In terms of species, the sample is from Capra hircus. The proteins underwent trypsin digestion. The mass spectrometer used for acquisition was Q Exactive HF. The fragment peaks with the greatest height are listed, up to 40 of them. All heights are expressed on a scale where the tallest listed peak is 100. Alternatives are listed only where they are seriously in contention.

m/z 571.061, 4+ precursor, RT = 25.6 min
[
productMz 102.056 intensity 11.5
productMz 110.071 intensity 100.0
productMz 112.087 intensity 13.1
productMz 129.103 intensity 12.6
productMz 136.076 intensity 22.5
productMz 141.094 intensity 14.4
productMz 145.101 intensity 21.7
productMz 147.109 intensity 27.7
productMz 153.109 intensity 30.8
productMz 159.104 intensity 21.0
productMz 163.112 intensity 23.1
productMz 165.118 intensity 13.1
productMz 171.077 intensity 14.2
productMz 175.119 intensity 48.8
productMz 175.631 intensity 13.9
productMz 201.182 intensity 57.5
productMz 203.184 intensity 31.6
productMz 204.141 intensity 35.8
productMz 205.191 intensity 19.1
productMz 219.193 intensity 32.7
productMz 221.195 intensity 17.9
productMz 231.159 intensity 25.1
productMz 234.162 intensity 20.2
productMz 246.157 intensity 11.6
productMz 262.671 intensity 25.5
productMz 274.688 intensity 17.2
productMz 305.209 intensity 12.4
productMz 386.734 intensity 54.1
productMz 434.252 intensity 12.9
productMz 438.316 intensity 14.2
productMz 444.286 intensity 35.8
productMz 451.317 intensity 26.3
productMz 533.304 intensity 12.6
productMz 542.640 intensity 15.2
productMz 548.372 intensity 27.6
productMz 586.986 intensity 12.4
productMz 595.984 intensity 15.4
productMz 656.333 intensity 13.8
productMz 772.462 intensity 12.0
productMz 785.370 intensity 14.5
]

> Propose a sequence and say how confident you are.
  [iTRAQ8plex]-RPVDEYK[iTRAQ8plex]EC[Carbamidomethyl]HLAR (99%)

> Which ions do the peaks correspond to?
102.056 imm(E) | 110.071 imm(H) | 112.087 imm(R-NH3) | 136.076 imm(Y) | 175.119 y1 | 231.159 b1++ | 246.157 y2 | 386.734 b4++ | 542.640 b8+++ | 595.984 b9+++ | 656.333 y5 | 772.462 b4 | 785.370 y6